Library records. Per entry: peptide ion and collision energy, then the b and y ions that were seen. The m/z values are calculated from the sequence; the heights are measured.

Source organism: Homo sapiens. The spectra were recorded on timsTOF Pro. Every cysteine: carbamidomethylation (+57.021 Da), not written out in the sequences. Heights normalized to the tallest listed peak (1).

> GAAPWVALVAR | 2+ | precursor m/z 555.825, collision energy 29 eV
483.235,0.85 = b5
529.346,0.51 = y5
628.414,1.00 = y6
653.341,0.81 = b7
766.425,0.39 = b8
814.493,0.90 = y7
911.546,0.42 = y8

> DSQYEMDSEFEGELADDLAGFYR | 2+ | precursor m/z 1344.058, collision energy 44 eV
542.272,1.00 = y4
754.271,0.98 = b6
841.420,0.26 = y7
1027.484,0.28 = y9
1140.568,0.49 = y10
1326.632,0.72 = y12
1361.484,0.23 = b11
1455.675,0.42 = y13
1660.632,0.21 = b14

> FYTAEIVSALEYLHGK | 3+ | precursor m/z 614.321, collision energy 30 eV
341.193,1.00 = y3
430.237,0.22 = y7 2+
454.277,0.35 = y4
612.266,0.23 = b5
615.348,0.35 = y11 2+
746.383,0.24 = y6
930.504,0.53 = y8
1017.536,0.29 = y9
1116.605,0.36 = y10
1229.689,0.09 = y11
1358.731,0.43 = y12

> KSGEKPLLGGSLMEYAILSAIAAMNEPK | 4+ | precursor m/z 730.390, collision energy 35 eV
244.166,0.20 = y2
402.198,0.45 = b4
427.261,0.90 = b8 2+
487.251,0.29 = y4
527.798,0.55 = b11 2+
530.293,0.27 = b5
584.340,0.51 = b12 2+
618.292,0.35 = y5
649.860,0.41 = b13 2+
689.329,1.00 = y6
714.382,0.63 = b14 2+
740.430,0.25 = b7
746.397,0.19 = y14 2+
760.366,0.54 = y7
795.913,0.08 = b15 2+
831.432,0.55 = b16 2+
853.514,0.48 = b8
873.450,0.35 = y8
887.974,0.48 = b17 2+
932.981,0.43 = y17 2+
944.487,0.18 = y9
944.516,0.67 = b18 2+
988.032,0.21 = b19 2+
1031.519,0.39 = y10
1033.518,0.32 = y20 2+
1054.589,0.11 = b11
1115.611,0.09 = b22 2+
1144.603,0.43 = y11
1146.603,0.29 = y22 2+
1257.687,0.18 = y12
1298.714,0.49 = b13
1427.756,0.44 = b14
1620.830,0.19 = y15

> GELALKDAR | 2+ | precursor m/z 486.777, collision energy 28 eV
246.156,0.84 = y2
300.155,0.38 = b3
361.183,0.34 = y3
371.193,0.32 = b4
484.277,0.38 = b5
489.278,1.00 = y4
602.362,0.91 = y5
673.399,0.94 = y6
727.398,0.16 = b7
786.483,0.45 = y7
798.436,0.20 = b8